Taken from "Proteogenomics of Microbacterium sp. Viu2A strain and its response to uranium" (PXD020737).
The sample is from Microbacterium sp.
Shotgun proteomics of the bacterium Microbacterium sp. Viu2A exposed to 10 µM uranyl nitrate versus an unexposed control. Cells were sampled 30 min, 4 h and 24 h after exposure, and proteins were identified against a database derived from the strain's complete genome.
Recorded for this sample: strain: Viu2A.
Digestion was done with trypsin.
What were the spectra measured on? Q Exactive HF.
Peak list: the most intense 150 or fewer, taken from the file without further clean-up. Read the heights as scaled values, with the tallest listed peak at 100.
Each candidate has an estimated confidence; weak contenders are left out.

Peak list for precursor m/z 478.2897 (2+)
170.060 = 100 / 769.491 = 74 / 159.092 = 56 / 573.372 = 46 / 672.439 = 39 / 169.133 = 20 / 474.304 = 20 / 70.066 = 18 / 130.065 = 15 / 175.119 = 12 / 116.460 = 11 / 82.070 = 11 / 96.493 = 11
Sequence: WPVVVLSR 0.95
Mods: none | Elemental formula: C46H74N12O10 | Explained intensity: 61% | Cleavages seen: 5 of 7 | Neutral mass: 954.565 Da | Order not fixed by the main ion series: V5-S7
Peak assignments: 769.49 is y(7)+, 159.09 is immonium W, 573.37 is y(5)+, 672.44 is y(6)+, 474.30 is y(4)+, 70.07 is immonium P, 175.12 is y(1)+